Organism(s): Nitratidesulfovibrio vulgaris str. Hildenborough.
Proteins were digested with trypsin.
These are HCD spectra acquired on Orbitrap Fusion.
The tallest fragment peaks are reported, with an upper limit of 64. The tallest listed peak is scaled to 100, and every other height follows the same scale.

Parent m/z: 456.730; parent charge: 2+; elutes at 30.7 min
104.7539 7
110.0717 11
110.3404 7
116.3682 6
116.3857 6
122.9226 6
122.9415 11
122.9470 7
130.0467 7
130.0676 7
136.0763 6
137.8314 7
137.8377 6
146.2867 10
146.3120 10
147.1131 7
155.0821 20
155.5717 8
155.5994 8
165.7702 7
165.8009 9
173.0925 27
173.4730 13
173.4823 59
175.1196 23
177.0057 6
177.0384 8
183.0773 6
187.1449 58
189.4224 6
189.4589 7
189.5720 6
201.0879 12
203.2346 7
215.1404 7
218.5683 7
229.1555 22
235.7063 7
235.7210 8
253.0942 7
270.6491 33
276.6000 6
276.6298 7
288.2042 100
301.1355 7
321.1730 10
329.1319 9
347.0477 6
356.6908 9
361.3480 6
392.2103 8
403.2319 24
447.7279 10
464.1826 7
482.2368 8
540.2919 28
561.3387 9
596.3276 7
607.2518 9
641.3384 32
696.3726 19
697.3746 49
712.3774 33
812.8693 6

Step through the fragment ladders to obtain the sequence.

Precursor m/z = 456.730, charge = 2+, neutral mass = 911.445 Da.

y series | from C-terminus | start H2O + H+ (19.018):
y1 175.1196: +156.1018 = R
y2 288.2042: +113.0846 = L/I
y3 403.2319: +115.0277 = D
y4 540.2919: +137.0600 = H
y5 641.3384: +101.0465 = T
y6 712.3774: +71.0390 = A
From the last y ion up to MH+: 200.08 = tentatively A + E, order unknown

From these steps alone: {200.08}ATHDLR. L stands for leucine or isoleucine, which have the same mass.

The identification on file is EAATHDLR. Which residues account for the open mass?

200.08 = EA (calculated 200.080)
The peptide's calculated mass is 911.446 Da.

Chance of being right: 0.99
Annotation: imm. H at 110.07; a2 at 173.09; y1 at 175.12; b2-H2O at 183.08; b2 at 201.09; internal-HD at 253.09; y4(2+) at 270.65; y2 at 288.20; y5(2+) at 321.17; y6(2+) at 356.69; y7(2+) at 392.21; y3 at 403.23; prec-H2O(2+) at 447.73; y4 at 540.29; b6-H2O at 607.25; y5 at 641.34; y6 at 712.38